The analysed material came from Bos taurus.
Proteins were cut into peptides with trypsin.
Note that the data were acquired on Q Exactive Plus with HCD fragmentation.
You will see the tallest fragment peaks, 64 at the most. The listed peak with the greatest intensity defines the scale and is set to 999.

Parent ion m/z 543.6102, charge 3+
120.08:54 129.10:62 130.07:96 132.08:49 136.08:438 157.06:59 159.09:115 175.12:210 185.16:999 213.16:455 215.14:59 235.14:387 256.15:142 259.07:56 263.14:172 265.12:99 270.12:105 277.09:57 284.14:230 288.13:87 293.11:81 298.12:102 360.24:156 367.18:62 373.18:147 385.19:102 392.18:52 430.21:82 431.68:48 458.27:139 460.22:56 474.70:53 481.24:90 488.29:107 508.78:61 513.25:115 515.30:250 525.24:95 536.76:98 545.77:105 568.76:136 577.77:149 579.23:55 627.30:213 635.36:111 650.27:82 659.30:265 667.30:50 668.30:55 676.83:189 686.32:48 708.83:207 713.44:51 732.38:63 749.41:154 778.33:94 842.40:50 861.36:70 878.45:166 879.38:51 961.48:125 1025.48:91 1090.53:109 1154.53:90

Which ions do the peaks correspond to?
ion	m/z
y1 +R	175.12
y3 +GK	360.24
y4 +Q	488.29
y5 +F	635.36
y6 +N	749.41
y7 +E	878.45
y8 +M(ox)	1025.48
y8++	513.25
y9 +E	1154.53
y9++	577.77
y10++ +Y	659.30
y11++ +V	708.83
b2 +VI	213.16
y6-NH3	732.38
y8-CH4SO	961.48
y9-CH4SO	1090.53
y9-CH4SO++	545.77
y9-H2O++	568.76
y10-CH4SO++	627.30
y11-CH4SO++	676.83
a2	185.16
int VY-CO	235.14
int EM(ox)-H2O	259.07
int VY	263.14
int YE-CO	265.12
int EM(ox)	277.09
int YE	293.11
int VYE	392.18
Imm-F	120.08
Imm-Y	136.08

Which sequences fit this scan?
VIVYEM(ox)ENFQGKR, 99%

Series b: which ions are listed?
b2.

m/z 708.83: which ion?
It is y11++ at m/z 708.83: the last 11 residues (VYEMENFQGKR), charge 2+.

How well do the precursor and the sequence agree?
Referenced to the computed m/z of 543.6082, the error is +3.6 ppm.